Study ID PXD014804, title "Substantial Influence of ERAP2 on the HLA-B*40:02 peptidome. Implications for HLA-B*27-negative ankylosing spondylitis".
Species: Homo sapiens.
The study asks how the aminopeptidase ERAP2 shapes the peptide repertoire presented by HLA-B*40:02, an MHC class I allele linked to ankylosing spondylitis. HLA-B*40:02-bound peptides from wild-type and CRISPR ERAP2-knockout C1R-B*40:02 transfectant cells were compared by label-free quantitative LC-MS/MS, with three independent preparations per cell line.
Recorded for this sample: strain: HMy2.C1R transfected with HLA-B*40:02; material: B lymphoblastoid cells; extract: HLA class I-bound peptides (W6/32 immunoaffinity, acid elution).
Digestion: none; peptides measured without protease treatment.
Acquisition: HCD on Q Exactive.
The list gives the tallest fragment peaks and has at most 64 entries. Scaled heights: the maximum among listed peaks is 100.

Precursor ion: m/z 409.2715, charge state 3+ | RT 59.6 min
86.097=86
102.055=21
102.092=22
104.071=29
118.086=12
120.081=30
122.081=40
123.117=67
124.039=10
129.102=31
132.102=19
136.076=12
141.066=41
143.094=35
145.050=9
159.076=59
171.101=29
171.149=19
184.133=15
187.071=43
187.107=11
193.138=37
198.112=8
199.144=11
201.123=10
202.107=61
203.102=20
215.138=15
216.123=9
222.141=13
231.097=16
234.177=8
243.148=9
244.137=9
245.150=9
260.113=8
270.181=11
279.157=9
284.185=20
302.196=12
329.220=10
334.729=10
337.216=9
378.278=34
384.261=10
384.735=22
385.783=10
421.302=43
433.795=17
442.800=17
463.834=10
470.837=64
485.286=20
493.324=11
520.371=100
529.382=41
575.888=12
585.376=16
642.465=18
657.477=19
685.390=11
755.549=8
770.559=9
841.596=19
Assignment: GEVVALKKIRL - 0.99
Chemical formula: C56H104N16O14
Monoisotopic mass: 1224.7918 Da
Explained intensity: 38%
Source protein: Cyclin-dependent kinase 2 (CDK2, P24941)
Observed mass: 1224.793 Da
Stretches of unproven order: G1-E2, K8-R10
Interpreted peaks: 132.102 y1, 529.382 y4, 657.477 y5, 770.559 y6, 385.783 y6++, 841.596 y7, 421.302 y7++, 470.837 y8++, 520.371 y9++, 187.071 b2, 384.261 y3-NH3, 575.888 y10-H2O++, 159.076 a2, 270.181 internal VVA, 86.097 imm L/I, 102.055 imm E